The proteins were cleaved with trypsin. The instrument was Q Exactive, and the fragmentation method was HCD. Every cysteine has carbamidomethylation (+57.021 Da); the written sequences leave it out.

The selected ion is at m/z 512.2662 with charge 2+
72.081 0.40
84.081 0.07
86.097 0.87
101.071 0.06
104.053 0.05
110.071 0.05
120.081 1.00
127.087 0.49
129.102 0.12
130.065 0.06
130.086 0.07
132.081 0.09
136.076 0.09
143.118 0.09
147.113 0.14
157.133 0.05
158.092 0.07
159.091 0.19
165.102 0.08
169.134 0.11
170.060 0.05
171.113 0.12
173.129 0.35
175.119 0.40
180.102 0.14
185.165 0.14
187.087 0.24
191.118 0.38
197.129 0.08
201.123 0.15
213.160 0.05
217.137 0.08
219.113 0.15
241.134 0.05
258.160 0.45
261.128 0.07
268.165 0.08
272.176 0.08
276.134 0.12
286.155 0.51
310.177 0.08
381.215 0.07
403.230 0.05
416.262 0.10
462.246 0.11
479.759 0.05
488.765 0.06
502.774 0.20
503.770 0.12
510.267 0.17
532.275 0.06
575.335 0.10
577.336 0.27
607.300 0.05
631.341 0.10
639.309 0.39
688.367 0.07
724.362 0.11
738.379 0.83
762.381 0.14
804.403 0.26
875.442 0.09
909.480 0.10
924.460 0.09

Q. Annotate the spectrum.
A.
m/z 175.119: y1 +R
m/z 510.267: y4 +STF
m/z 639.309: y5 +E
m/z 738.379: y6 +V
m/z 924.460: y7 +W
m/z 286.155: b2 +VW
m/z 158.092: y1-NH3
m/z 258.160: a2
m/z 72.081: immonium V
m/z 120.081: immonium F
m/z 159.091: immonium W

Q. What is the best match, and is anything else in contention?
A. VWVESTFR 99%
Likely also present: FAGGDLGVMR (2+, m/z 511.76): b2 219.113, b3 276.134, y4 462.246, y5 575.335, y8 804.403, y9 875.442